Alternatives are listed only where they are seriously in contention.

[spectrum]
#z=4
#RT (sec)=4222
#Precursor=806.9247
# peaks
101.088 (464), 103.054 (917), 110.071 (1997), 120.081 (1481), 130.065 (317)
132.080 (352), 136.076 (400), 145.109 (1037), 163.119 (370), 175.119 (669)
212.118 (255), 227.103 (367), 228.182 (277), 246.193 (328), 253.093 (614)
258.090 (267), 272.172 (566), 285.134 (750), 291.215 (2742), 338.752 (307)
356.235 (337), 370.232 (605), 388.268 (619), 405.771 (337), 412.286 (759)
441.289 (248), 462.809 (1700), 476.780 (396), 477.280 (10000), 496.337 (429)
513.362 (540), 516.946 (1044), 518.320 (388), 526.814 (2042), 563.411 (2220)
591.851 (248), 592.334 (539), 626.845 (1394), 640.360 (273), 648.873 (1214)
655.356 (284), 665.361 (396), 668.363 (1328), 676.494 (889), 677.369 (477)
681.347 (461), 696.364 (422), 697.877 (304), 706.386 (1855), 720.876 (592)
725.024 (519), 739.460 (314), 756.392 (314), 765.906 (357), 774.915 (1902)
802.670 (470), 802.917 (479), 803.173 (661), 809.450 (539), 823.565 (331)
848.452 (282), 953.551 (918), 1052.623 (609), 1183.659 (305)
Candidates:
1. [+144.1021]-LVRPEVDVMC[+71.0371]TAFHDNEETFLK[+144.1021]K[+144.1021] (moderate, 70%)
2. other (very low, 30%)
Observed mass: 3223.670 Da
Interpreted peaks: 291.215: y1, 563.411: y2, 676.494: y3, 338.752: y3 2+, 823.565: y4, 412.286: y4 2+, 462.809: y5 2+, 591.851: y7 2+, 648.873: y8 2+, 706.386: y9 2+, 774.915: y10 2+, 516.946: y10 3+, 848.452: y11 2+, 681.347: y14 3+, 725.024: y15 3+, 513.362: b3, 739.460: b5, 370.232: b5 2+, 953.551: b7, 477.280: b7 2+, 1052.623: b8, 526.814: b8 2+, 1183.659: b9, 592.334: b9 2+, 518.320: y6-H2O 2+, 640.360: y8-NH3 2+, 697.877: y9-NH3 2+, 765.906: y10-H2O 2+, 496.337: b3-NH3, 720.876: b11-H2O 2+, 756.392: b12-H2O 2+, 802.670: precursor-NH3 4+, 227.103: int(PE), 253.093: int(HD), 285.134: int(FH), 110.071: imm(H), 120.081: imm(F), 145.109: cleaved tag, 802.917: precursor-NH3 4+ isotope, 803.173: precursor-NH3 4+ 2nd isotope

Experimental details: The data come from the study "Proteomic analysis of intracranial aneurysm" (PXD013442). Taxon: Homo sapiens. Protein cleavage by trypsin. Acquisition: HCD on LTQ Orbitrap.